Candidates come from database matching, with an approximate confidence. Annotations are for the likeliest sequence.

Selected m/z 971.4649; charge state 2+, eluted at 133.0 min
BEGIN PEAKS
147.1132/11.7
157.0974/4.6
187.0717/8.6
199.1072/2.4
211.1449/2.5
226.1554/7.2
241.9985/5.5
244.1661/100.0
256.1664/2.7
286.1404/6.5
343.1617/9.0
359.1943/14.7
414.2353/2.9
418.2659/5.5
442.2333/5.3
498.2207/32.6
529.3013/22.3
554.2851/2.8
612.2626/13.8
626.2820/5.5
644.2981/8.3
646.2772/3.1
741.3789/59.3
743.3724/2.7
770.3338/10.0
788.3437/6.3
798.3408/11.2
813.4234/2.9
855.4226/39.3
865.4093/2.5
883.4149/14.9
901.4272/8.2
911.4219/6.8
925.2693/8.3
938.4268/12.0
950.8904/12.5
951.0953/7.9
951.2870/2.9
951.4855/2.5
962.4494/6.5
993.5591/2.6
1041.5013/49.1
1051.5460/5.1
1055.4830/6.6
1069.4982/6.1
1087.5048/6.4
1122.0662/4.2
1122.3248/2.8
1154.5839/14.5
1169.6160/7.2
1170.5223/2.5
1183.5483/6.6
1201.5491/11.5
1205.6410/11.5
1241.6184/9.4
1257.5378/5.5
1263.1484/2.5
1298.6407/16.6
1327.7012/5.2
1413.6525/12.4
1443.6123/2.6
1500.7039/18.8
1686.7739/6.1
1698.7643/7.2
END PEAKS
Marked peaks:
ion	m/z
y1+	147.1132
y2+	244.1661
y3+	359.1943
y5+	529.3013
y7+	741.3789
y8+	855.4226
y9+	1041.5013
y10+	1154.5839
y11+	1241.6184
y12+	1298.6407
y14+	1500.7039
y16+	1686.7739
b2+	157.0974
b3+	256.1664
b5+	442.2333
b9+	788.3437
b10+	901.4272
b11+	1087.5048
b12+	1201.5491
b17+	1698.7643
y2-H2O+	226.1554
b7-H2O+	626.2820
b9-H2O+	770.3338
b10-H2O+	883.4149
b11-H2O+	1069.4982
b12-H2O+	1183.5483
a5+	414.2353
GE internal	187.0717
VGE internal	286.1404
GVGE internal	343.1617
PDGID internal	498.2207
Rank 1: VGVGESDGSIWNPDGIDPK
P(correct): 99%
Chemical formula: C84H128N22O31
Calculated mass: 1940.9116 Da
Precursor error: +1.9 ppm
Matched intensity: 73%
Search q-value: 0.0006
Organism: Mus musculus
Specificity: one end was not made by the enzyme

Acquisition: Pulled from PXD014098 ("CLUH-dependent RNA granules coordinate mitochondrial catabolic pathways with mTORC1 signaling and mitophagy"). Sample: Mus musculus. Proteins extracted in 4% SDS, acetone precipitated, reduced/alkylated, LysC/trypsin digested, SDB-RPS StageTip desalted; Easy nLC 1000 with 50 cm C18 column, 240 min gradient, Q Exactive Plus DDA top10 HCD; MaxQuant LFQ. The sample: material: primary hepatocytes; genotype: liver-specific Cluh knockout. For digestion, trypsin was used. Fragmentation was done with HCD.